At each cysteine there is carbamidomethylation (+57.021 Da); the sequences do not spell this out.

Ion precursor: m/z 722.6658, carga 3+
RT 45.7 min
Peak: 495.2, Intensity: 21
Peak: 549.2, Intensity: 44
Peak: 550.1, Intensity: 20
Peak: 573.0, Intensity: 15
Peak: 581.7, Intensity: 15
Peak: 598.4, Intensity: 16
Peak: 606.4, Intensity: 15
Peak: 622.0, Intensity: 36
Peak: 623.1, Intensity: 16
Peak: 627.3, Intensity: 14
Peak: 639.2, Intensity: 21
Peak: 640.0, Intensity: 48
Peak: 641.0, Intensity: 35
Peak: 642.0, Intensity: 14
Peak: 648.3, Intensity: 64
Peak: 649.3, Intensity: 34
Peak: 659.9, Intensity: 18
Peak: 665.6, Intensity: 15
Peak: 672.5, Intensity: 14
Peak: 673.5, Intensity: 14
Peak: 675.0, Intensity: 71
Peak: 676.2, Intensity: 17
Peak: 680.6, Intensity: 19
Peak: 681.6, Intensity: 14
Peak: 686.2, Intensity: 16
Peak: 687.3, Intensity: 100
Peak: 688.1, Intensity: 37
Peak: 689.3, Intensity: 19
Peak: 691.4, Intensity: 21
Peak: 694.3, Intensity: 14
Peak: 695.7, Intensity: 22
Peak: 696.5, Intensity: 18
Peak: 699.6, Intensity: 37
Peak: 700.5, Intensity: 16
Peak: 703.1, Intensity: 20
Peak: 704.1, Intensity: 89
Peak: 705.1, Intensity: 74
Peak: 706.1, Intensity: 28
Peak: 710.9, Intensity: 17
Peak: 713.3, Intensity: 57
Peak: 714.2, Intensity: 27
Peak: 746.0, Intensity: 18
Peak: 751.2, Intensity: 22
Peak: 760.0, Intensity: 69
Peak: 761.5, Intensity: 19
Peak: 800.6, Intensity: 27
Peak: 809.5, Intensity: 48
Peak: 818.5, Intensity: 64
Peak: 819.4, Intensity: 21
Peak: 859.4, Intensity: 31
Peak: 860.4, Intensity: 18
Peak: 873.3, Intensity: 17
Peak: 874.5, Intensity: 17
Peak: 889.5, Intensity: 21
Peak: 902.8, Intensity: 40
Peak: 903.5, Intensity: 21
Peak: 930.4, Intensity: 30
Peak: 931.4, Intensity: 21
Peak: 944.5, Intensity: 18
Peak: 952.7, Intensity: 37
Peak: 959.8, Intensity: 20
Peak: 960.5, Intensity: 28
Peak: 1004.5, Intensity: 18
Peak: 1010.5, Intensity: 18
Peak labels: y5+ at 549.2, y6+ +V at 648.3, y7+ +L at 761.5, y8+ +G at 818.5, y9+ +A at 889.5, y10+ +D at 1004.5, y14++ at 659.9, y18++ at 874.5, y20++ +VG at 952.7, b12++ at 581.7, b13++ +D at 639.2, b14++ +A at 675.0, b16++ +GL at 760.0, b17++ +V at 809.5, y19++ or b19++ at 902.8, y5+ M+1 at 550.1, y6+ M+1 at 649.3, y8+ M+1 at 819.4
Peptide call: FDVGGKEDGAGEDAGLVDADTK
How sure: 99%
Other contenders: none close
PTMs: none; Theoretical neutral mass: 2164.9760 Da; Explained intensity: 34%; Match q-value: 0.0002; Observed mass: 2164.976 Da; Order taken from the database: F1-D2, V3-G4, G5-D8, G9-E12, D18-K22

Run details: The proteins had been digested by trypsin. Acquired with CID fragmentation. Expect fragment mass errors of up to 0.5 m/z.